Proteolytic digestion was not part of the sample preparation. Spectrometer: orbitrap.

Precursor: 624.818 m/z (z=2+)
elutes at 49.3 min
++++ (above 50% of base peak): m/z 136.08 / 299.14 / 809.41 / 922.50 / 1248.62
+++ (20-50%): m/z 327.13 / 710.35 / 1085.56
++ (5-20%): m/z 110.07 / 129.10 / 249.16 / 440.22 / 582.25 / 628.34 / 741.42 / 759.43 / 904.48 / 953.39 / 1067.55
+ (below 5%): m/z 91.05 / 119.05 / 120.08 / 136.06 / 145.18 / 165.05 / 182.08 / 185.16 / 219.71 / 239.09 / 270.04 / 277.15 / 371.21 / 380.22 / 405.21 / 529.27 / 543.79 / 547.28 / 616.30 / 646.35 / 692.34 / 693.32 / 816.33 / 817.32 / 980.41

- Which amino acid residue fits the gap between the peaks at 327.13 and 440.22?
  For a gap of 113.09, the match is leucine or isoleucine (L/I), with residue mass 113.08.

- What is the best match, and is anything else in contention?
  YYLVKREDY (99%)

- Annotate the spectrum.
  182.08,y1
582.25,y4
710.35,y5
809.41,y6
405.21,y6++
922.50,y7
1085.56,y8
327.13,b2
440.22,b3
1067.55,b8
692.34,y5-H2O
693.32,y5-NH3
904.48,y7-H2O
299.14,a2
616.30,precursor-NH3++
1248.62,precursor
249.16,internal YL-CO
277.15,internal YL
136.08,imm. Y

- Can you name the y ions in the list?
  y1, y4, y5, y6, y7 and y8.

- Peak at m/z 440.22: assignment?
  The signal at m/z 440.22 is annotated b3: the first 3 residues (YYL), charge 1+.

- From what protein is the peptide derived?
  NADH dehydrogenase [ubiquinone] 1 subunit C2 (NDUFC2, O95298), residues 72 to 80 (shared; other genes: 1).